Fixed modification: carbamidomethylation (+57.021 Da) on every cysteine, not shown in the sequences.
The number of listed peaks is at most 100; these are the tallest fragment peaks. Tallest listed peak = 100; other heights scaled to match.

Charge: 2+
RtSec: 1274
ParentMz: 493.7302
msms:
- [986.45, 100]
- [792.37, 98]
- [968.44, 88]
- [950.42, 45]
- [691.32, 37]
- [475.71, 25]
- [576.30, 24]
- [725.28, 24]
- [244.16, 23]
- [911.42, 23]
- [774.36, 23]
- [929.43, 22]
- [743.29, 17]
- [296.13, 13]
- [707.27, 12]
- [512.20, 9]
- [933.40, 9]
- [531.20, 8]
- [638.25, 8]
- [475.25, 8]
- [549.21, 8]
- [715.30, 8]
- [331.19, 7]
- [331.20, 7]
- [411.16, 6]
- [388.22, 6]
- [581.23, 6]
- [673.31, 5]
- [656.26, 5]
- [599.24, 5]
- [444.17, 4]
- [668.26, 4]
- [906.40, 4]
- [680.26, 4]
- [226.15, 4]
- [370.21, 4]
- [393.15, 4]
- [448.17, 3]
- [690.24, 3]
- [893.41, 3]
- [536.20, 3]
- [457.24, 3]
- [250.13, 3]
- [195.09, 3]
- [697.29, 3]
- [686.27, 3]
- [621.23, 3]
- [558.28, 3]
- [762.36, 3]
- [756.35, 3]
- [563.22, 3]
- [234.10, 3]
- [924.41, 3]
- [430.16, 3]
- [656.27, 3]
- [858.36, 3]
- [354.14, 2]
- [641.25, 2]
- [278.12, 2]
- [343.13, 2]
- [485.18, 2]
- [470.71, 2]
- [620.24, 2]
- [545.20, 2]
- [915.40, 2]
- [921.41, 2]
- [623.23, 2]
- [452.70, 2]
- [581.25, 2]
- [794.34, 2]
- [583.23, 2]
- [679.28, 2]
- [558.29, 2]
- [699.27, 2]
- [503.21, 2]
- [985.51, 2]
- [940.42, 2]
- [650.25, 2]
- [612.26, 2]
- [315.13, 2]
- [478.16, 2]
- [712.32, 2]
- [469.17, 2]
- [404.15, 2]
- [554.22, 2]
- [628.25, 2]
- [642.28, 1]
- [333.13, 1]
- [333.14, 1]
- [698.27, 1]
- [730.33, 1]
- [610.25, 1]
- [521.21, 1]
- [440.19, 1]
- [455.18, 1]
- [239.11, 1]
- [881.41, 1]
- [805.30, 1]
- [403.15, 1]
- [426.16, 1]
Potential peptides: {"GHTDTSGSPK": 0.99}
Modified residues: none | Formula: C39H63N13O17 | Monoisotopic mass: 985.4465 Da | Backbone bonds with an ion: 8 of 9 | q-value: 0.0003 | From protein: Outer membrane protein (CCNA_03609, A0A0H3CCM9) | Observed mass: 985.446 Da | Order taken from the database: P9-K10
Peak labels:
- b2+, 195.09
- y2-H2O+, 226.15
- internal-HT, 239.11
- y2+, 244.16
- b3-H2O+, 278.12
- b3+, 296.13
- y3+, 331.20
- internal-TSGS, 333.14
- internal-HTD, 354.14
- y4-H2O+, 370.21
- y4+, 388.22
- b4-H2O+, 393.15
- b4+, 411.16
- internal-HTDT, 455.18
- y5-H2O+, 457.24
- y5+, 475.25
- y6-H2O+, 558.28
- y6+, 576.30
- b6-H2O+, 581.23
- b6+, 599.24
- b7-H2O+, 638.25
- b7+, 656.26
- y7-H2O+, 673.31
- y7+, 691.32
- a8+, 715.30
- b8-H2O+, 725.28
- b8+, 743.29
- y8-H2O+, 774.36
- y8+, 792.37
- y9-H2O+, 911.42
- y9+, 929.43
- prec+, 986.45

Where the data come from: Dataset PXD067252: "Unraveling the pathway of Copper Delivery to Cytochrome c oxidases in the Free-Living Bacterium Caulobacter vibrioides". Sample from Caulobacter vibrioides NA1000. Sample details: strain: NA1000; material: whole cells. The protease used was trypsin. Source instrument: timsTOF Pro.